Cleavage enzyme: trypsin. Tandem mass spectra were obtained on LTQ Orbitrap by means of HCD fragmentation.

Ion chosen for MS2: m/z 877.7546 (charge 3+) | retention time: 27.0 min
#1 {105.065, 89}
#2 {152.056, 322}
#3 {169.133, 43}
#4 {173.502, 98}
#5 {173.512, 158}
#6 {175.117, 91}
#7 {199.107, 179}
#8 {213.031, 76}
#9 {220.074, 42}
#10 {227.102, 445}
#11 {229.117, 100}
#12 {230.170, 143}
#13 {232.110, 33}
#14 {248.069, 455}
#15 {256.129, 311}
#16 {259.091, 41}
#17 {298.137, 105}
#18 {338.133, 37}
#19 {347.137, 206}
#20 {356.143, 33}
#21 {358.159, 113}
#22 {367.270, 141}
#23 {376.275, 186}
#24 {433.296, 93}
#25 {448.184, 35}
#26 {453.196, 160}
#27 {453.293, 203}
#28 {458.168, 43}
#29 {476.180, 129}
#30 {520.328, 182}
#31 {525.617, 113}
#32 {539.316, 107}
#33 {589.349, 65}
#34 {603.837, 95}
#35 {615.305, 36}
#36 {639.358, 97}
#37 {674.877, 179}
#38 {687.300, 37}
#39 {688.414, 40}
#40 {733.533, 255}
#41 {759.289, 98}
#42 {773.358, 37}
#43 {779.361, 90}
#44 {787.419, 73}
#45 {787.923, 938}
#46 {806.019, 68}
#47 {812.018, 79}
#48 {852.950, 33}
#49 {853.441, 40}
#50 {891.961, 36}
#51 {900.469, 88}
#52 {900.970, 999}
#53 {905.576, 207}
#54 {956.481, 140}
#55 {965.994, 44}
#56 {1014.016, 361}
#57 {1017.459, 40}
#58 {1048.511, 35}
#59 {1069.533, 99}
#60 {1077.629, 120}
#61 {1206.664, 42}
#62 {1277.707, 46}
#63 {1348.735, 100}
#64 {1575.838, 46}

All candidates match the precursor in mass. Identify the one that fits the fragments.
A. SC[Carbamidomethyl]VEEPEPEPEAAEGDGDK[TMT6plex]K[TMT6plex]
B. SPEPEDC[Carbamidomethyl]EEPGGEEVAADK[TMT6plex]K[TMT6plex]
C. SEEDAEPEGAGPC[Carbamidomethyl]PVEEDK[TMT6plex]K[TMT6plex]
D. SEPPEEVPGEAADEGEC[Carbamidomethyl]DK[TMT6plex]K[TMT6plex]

Candidate A, SC[Carbamidomethyl]VEEPEPEPEAAEGDGDK[TMT6plex]K[TMT6plex]. Matched fragment ions of the b and y series: 19 for A, 3 for B, 3 for C and 3 for D.

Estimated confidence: 99%
Fragment ions: 199.107 [int. EP-28]; 220.074 [a2]; 227.102 [int. EP]; 229.117 [int. VE]; 230.170 [cleaved tag]; 248.069 [b2]; 259.091 [int. EE]; 298.137 [int. PEA]; 338.133 [int. EEP-18]; 347.137 [b3]; 356.143 [int. EEP]; 358.159 [int. VEE]; 367.270 [y2(2+)]; 376.275 [y1]; 448.184 [a4]; 453.196 [int. EPEP]; 453.293 [y4(2+)]; 458.168 [b4-18]; 476.180 [b4]; 539.316 [y6(2+)]; 603.837 [y7(2+)]; 639.358 [y8(2+)]; 674.877 [y9(2+)]; 733.533 [y2]; 787.923 [y11(2+)]; 891.961 [y13-18(2+)]; 900.970 [y13(2+)]; 905.576 [y4]; 956.481 [y14-18(2+)]; 1014.016 [y15(2+)]; 1069.533 [y16-18(2+)]; 1077.629 [y6]; 1206.664 [y7]; 1277.707 [y8]; 1348.735 [y9]